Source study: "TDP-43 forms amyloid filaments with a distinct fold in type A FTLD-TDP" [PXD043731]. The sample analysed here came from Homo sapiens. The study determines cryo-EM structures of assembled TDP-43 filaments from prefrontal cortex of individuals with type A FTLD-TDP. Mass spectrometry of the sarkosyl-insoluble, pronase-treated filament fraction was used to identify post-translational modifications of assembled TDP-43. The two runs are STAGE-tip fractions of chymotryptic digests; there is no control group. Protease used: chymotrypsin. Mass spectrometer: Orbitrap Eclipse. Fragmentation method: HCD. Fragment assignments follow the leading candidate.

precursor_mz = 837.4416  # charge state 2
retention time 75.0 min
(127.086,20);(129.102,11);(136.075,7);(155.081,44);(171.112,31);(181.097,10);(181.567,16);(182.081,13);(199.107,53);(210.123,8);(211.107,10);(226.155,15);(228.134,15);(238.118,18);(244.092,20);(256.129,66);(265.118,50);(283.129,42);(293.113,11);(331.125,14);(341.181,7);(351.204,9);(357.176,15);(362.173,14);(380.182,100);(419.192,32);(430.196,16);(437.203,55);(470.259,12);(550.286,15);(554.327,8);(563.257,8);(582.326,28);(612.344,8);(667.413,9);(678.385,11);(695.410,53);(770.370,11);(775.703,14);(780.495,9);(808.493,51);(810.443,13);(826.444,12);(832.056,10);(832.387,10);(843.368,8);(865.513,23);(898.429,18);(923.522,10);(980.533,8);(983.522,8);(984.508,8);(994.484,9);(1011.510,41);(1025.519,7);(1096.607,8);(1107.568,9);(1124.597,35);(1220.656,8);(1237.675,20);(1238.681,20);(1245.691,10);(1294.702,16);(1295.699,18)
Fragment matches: 182.08 y1 +Y | 283.13 y2 +T | 380.18 y3 +P | 437.20 y4 +G | 550.29 y5 +L | 430.20 b4 | 770.37 b7 +PKD | 898.43 b8 +Q | 1011.51 b9 +L | 1124.60 b10 +L | 1237.68 b11 +L | 1294.70 b12 +G | 265.12 y2-H2O | 362.17 y3-H2O | 419.19 y4-H2O | 994.48 b9-NH3 | 1107.57 b10-NH3 | 1220.66 b11-NH3 | 983.52 a9 | 1096.61 a10 | 238.12 internal GPT-H2O | 256.13 internal GPT | 331.13 internal SQD | 341.18 internal DPK | 357.18 internal DQL | 470.26 internal DQLL | 582.33 internal PKDQL | 695.41 internal PKDQLL | 136.08 imm. Y | 1238.68 b11 iso1 | 1295.70 b12 iso1
Proposed peptide: VSQDPKDQLLLGPTY, almost certain
Monoisotopic mass: 1672.8672 Da
Intensity explained: 60%
Observed mass: 1672.869 Da
Order not fixed by the main ion series: V1-D4, P5-D7